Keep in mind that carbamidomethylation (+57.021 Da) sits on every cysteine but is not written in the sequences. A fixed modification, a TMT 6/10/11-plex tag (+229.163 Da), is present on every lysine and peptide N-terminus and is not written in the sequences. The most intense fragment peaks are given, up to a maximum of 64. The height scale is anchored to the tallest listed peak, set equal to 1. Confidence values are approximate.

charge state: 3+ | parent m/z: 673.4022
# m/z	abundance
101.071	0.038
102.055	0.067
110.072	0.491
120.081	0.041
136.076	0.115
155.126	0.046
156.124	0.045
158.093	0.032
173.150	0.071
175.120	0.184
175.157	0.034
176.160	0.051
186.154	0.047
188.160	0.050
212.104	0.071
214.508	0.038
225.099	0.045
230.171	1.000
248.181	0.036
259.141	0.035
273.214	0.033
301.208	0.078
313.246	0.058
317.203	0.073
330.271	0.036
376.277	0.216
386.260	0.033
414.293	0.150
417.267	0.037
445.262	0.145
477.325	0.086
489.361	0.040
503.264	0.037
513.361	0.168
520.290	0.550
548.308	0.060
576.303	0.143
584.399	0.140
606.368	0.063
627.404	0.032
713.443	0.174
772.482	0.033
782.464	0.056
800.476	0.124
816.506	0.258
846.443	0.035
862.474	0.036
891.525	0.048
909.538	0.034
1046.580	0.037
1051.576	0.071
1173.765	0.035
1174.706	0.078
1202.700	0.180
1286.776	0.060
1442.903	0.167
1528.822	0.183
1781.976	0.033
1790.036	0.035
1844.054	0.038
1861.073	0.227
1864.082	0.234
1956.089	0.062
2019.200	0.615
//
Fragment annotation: 376.277 -> y1 +K, 477.325 -> y2 +T, 606.368 -> y3 +E, 816.506 -> y5 +PL, 1173.765 -> y6 +K, 1442.903 -> y9 +PTA, 317.203 -> b1 +S, 445.262 -> b2 +Q, 576.303 -> b3 +M, 1202.700 -> b7, 713.443 -> y9-NH3(2+), 417.267 -> a2, 548.308 -> a3, 1174.706 -> a7, 627.404 -> int. PTAK, 101.071 -> immonium Q, 102.055 -> immonium E, 230.171 -> intact tag
Sequence: SQMPTAKPLETK (99%)
PTMs: only the fixed ones; Calculated mass: 2017.1850 Da; Precursor mass error: -0.1 ppm; Explained intensity: 38%; Bonds covered: 8 of 11; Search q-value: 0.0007; Protein: Transcription initiation factor TFIID subunit 3 (TAF3, Q5VWG9); Species: Homo sapiens; Observed mass: 2017.185 Da; Residues whose order the peaks leave open: P4-A6, P8-L9

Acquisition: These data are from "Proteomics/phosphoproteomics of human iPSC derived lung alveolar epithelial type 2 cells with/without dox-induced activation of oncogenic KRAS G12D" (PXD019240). Sample species: Homo sapiens. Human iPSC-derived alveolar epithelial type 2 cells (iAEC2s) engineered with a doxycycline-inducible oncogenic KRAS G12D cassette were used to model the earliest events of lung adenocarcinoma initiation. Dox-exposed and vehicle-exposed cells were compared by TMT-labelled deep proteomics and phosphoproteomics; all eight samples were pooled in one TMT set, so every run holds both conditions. Conditions of this sample: strain: iPSC line with NKX2-1 GFP and SFTPC tdTomato reporters; material: iPSC-derived alveolar epithelial type 2 cells; genotype: doxycycline-inducible KRAS G12D in AAVS1; extract: whole proteome; tmt mix: doxycycline vs vehicle. Digestion: trypsin. Instrument used: Q Exactive HF-X. Where isotope peaks gave a fragment's charge, it was converted to its singly charged m/z.